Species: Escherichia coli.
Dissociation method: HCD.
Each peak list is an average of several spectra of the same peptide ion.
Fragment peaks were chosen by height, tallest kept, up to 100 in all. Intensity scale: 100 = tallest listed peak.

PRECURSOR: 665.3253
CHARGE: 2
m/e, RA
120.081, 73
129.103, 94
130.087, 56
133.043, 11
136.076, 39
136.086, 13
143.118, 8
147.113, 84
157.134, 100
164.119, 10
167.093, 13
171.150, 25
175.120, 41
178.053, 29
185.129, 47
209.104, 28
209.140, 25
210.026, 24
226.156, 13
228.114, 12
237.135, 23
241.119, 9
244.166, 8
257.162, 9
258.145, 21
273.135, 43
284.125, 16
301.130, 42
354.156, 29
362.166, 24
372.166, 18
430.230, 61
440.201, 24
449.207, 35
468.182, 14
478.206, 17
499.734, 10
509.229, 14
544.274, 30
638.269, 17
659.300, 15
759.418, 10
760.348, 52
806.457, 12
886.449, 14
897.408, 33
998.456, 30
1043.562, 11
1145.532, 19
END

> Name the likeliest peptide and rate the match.
AIFTHTDNPGEK, probability 99%

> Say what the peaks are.
157.13 a2 | 129.10 y1-H2O | 147.11 y1 | 120.08 immonium F | 430.23 y4 | 130.09 y1-NH3 | 760.35 y7 | 185.13 b2 | 449.21 y8(2+) | 897.41 y8 | 544.27 y5 | 998.46 y9 | 440.20 y8-H2O(2+) | 258.15 y2-H2O | 1145.53 y10 | 372.17 y7-NH3(2+) | 284.13 int. PGE | 659.30 y6 | 468.18 int. HTDN | 499.73 y9(2+)

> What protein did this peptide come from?
Bifunctional polymyxin resistance protein ArnA (arnA, P77398), residues 28 to 39.

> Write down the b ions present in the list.
b2.